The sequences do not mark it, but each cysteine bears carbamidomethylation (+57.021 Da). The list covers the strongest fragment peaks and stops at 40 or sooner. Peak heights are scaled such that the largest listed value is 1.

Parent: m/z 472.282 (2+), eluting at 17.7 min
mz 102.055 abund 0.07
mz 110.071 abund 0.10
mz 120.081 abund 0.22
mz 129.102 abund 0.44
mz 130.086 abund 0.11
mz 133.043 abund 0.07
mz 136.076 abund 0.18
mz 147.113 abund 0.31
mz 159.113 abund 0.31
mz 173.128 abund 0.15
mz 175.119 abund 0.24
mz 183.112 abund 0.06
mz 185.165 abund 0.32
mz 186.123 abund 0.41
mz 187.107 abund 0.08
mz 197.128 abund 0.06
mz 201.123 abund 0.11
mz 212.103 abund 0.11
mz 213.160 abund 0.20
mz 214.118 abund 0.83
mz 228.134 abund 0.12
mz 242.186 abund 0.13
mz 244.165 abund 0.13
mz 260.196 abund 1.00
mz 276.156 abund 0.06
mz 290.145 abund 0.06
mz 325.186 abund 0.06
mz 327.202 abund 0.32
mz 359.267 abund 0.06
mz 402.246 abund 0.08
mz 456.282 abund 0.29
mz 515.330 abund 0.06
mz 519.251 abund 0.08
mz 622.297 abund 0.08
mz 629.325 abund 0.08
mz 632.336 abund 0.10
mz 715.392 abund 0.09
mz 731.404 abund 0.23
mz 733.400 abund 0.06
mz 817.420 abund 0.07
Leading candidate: IVVITQDR, 50% / VIVITQDR, 45%
Another sequence also explains some of the peaks.
Measured neutral mass: 942.549 Da
Assignments (first sequence):
175.119 y1
290.145 y2
519.251 y4
632.336 y5
731.404 y6
213.160 b2
185.165 a2

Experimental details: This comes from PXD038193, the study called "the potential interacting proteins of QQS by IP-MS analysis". The biological source of the sample is Arabidopsis thaliana. Recorded for this sample: material: anthers; time: flower stage 12-15; genotype: QQS overexpression (35S:QQS-GFP); extract: anti-GFP immunoprecipitation. Digestion was done with trypsin. The spectra come from LTQ, and fragmentation was by HCD.